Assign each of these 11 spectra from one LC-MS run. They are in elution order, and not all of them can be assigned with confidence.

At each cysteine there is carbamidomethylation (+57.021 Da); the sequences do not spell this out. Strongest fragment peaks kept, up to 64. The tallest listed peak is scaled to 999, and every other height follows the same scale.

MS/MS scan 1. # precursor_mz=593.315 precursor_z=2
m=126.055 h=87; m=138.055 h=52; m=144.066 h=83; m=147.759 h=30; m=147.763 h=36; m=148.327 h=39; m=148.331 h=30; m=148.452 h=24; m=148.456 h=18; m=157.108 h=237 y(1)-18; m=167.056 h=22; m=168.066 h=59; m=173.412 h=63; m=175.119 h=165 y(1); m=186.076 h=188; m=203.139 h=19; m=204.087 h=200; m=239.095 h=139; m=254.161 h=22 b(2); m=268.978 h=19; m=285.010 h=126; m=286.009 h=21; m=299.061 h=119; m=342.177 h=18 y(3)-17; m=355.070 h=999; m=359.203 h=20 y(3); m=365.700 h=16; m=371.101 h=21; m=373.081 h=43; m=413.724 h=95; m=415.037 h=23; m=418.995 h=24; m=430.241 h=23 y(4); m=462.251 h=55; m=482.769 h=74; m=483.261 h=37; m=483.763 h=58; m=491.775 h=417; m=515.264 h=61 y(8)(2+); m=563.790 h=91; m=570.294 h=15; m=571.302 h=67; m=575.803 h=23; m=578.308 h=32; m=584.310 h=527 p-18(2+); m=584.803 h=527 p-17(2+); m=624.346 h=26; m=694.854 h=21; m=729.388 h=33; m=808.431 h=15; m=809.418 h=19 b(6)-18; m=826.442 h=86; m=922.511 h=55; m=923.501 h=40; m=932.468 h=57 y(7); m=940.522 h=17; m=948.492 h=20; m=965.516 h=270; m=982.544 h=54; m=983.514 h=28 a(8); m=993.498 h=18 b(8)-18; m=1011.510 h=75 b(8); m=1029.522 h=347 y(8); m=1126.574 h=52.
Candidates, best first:
* RPPT(+203.08)TAPSR - tentative, 50%
* RPPTT(+203.08)APSR - tentative, 40%
Too few site-determining ions to place the modification firmly.
From protein: Agrin (AGRN, O00468)
Organism: Homo sapiens

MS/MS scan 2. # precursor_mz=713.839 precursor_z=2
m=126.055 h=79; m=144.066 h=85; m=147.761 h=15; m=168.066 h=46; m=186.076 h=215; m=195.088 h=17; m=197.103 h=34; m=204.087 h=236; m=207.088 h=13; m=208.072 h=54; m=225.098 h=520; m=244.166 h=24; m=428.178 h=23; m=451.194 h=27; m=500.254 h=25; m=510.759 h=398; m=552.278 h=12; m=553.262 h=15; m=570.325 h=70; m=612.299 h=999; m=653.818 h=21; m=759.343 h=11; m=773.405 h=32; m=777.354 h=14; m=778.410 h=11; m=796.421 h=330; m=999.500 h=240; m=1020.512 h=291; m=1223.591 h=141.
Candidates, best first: unidentified

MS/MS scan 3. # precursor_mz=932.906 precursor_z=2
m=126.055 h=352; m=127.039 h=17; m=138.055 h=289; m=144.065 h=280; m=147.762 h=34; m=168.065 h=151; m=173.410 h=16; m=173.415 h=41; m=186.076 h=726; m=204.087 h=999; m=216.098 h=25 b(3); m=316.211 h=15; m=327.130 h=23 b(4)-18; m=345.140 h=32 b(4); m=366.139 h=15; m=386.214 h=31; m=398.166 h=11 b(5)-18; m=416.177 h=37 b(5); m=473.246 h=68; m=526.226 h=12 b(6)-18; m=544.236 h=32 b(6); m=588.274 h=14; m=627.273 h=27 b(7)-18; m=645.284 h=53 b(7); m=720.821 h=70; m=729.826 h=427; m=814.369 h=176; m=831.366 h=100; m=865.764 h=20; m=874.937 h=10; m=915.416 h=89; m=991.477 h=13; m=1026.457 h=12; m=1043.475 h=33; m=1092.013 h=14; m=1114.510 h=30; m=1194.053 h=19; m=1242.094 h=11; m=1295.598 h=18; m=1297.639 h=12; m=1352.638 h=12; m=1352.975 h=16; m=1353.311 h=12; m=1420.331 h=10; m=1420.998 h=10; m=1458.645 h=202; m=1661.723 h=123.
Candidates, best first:
* SGAEAQTPEDS(+203.08)PN(+203.08)R - speculative, 30%
* SGAEAQT(+203.08)PEDS(+203.08)PNR - speculative, 5%
* other - fair, 65%
Too few site-determining ions to place the modification firmly.

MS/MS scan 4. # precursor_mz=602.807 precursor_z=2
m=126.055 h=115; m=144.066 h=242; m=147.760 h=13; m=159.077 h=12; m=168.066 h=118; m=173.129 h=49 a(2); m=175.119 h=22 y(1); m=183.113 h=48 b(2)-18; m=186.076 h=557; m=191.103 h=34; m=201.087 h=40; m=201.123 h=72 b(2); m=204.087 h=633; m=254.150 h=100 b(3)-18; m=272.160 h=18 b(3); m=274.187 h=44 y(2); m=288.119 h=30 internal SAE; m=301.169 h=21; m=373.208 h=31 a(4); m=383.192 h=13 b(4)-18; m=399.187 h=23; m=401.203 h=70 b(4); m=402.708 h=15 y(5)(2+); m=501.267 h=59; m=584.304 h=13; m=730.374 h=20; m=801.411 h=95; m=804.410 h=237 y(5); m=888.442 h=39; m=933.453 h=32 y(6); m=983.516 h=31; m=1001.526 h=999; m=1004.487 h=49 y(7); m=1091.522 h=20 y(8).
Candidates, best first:
* LSAEPT(+203.08)EVR - good, 85%
* other - speculative, 15%
From protein: Versican core protein (VCAN, P13611)
Organism: Homo sapiens

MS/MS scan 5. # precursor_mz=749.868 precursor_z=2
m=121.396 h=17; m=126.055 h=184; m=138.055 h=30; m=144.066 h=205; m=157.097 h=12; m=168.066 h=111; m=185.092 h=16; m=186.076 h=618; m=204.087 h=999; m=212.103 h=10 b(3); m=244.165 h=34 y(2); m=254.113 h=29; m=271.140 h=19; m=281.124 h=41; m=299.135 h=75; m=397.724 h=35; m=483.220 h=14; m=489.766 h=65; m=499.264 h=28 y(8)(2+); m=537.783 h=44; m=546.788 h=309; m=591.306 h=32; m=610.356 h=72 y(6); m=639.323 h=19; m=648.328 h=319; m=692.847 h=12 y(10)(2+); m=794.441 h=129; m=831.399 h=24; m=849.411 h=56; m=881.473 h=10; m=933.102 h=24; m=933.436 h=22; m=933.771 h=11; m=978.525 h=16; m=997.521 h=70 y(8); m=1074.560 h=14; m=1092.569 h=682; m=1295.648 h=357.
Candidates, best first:
* GGPS(+203.08)PS(+203.08)PPTAPK - tentative, 40%
* other - tentative, 60%

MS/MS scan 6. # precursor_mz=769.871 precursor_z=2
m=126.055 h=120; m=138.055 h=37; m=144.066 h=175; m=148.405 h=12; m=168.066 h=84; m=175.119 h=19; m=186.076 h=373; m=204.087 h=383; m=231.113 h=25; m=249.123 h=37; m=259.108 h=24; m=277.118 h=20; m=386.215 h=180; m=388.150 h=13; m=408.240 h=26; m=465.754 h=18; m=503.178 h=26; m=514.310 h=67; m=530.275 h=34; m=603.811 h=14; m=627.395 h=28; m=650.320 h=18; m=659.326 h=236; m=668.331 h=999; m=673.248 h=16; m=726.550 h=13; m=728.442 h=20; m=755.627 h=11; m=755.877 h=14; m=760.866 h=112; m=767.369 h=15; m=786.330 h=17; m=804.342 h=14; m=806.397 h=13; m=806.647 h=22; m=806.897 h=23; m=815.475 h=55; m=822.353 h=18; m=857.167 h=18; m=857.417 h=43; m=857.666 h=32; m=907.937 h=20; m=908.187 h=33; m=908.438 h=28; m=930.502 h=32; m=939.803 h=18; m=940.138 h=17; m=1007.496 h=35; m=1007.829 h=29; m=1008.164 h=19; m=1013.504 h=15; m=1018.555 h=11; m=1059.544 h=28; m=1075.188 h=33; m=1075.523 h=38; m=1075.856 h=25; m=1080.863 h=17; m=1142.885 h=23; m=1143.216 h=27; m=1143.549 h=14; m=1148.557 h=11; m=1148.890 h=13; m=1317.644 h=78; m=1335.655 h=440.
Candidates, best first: unassigned

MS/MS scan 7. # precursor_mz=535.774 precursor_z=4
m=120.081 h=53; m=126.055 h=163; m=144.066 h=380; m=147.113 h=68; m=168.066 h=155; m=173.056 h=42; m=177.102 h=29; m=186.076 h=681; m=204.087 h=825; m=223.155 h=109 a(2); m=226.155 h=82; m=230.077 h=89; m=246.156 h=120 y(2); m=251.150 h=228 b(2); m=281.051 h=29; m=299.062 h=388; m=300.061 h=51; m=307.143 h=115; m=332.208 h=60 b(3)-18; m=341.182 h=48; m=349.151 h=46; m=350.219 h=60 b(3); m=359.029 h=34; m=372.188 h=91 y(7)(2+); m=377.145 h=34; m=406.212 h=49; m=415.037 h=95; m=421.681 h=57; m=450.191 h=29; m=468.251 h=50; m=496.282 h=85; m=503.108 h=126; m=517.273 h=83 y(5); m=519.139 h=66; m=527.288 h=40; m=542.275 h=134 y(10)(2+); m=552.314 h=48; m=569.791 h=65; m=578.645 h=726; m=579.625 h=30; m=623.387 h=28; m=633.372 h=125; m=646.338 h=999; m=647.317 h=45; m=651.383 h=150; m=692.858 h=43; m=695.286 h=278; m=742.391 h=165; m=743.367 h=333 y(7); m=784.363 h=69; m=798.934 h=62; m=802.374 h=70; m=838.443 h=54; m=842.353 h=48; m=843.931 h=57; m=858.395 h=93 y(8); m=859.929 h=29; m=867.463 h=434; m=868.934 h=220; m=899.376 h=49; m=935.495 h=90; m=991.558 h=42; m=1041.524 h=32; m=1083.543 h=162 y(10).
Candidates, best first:
* HLVT(+203.08)T(+203.08)VPKDPEAAEAR - tentative, 40%
* other - tentative, 60%

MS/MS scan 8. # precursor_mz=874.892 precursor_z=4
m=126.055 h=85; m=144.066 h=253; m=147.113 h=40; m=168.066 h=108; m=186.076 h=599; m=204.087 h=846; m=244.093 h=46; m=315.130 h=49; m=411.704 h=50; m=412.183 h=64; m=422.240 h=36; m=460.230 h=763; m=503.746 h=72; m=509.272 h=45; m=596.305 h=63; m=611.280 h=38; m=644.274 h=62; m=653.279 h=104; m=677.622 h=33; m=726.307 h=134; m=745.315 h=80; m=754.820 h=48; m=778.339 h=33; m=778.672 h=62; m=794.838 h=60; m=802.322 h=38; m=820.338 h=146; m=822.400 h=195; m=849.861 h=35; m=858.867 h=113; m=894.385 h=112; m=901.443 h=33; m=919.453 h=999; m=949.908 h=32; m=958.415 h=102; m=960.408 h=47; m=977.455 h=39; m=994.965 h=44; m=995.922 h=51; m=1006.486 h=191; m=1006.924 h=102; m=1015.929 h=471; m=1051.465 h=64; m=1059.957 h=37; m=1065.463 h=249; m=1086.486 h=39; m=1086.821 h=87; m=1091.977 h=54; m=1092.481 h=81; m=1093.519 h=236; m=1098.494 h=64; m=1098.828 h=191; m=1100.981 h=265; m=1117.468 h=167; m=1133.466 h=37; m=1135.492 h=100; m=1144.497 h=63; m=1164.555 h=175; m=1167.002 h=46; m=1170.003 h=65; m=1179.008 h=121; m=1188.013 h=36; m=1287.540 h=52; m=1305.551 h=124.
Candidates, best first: no confident match

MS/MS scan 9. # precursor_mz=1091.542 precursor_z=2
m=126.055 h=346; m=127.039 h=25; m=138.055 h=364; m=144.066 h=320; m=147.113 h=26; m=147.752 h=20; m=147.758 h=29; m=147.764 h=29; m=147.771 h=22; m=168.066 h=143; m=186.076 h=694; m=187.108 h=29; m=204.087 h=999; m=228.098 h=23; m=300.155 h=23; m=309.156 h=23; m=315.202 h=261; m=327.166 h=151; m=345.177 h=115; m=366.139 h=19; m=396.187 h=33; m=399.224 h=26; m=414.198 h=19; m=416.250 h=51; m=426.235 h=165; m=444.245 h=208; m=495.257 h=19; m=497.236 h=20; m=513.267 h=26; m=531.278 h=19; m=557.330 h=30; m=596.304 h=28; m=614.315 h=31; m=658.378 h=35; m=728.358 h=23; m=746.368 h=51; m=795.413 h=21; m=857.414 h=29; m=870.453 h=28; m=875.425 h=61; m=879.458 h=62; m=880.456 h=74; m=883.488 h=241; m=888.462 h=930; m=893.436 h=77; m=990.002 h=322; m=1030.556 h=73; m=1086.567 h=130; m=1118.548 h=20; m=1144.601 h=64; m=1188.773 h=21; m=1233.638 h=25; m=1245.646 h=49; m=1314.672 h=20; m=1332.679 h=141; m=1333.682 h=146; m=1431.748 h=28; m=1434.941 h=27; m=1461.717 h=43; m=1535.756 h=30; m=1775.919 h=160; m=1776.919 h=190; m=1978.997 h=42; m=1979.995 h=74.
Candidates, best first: unassigned

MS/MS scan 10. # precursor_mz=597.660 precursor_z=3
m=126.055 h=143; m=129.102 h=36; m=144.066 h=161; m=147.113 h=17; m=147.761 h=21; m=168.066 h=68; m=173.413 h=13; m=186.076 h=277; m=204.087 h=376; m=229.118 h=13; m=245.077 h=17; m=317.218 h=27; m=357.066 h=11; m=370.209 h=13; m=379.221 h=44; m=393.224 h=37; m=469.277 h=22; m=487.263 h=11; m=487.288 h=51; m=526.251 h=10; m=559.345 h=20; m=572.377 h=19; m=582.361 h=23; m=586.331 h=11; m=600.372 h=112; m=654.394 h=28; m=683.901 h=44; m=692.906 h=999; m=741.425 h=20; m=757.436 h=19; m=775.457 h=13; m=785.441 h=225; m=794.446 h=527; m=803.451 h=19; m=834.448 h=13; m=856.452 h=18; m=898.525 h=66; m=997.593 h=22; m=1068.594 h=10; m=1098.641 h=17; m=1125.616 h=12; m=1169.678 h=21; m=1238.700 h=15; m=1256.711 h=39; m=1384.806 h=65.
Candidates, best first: none found

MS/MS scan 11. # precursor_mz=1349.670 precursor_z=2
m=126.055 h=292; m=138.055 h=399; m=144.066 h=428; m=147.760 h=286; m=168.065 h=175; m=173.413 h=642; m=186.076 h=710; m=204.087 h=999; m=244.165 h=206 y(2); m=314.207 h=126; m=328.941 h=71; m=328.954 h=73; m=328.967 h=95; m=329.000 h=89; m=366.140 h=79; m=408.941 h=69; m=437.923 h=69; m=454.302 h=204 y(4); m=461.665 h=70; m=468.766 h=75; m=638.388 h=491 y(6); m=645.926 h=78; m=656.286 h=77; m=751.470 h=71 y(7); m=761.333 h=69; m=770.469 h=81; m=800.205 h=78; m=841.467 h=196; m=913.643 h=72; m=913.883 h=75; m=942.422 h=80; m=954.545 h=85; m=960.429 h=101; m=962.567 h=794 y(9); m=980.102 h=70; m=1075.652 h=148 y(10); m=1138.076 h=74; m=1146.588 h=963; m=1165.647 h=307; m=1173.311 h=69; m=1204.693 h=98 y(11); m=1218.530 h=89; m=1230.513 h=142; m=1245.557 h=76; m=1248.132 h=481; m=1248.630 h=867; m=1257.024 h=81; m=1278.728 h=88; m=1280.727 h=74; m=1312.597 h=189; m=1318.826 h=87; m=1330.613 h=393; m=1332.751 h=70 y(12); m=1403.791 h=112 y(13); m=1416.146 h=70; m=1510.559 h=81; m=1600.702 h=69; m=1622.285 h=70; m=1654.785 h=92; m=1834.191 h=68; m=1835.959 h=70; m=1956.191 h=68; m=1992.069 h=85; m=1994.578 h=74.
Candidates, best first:
* AGSIEDT(+203.08)S(+203.08)QAQELPNLPSPLPK - speculative, 15%
* AGS(+203.08)IEDTS(+203.08)QAQELPNLPSPLPK - speculative, 10%
* AGS(+203.08)IEDT(+203.08)SQAQELPNLPSPLPK - speculative, 10%
* other - fair, 65%
Too few site-determining ions to place the modification firmly.

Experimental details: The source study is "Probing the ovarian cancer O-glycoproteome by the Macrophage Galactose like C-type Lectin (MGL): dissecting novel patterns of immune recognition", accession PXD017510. The origin of the sample is Homo sapiens. Cell lysate or neuraminidase-treated conditioned medium digested with trypsin, C18 cleanup, neuraminidase, VVA lectin weak affinity chromatography enrichment of Tn glycopeptides, StageTip desalting; nanoLC Orbitrap Fusion with top-5 HCD and ETD fragmentation. Conditions of this sample: strain: SKOV-3; material: total cell lysate; genotype: COSMC knockout (SimpleCell); medium: McCoy's 5a with 10% fetal calf serum; health: ovarian cancer; extract: VVA lectin weak affinity chromatography Tn-glycopeptide enrichment. The digest was prepared with trypsin. Instrument and fragmentation method: Orbitrap Fusion, HCD.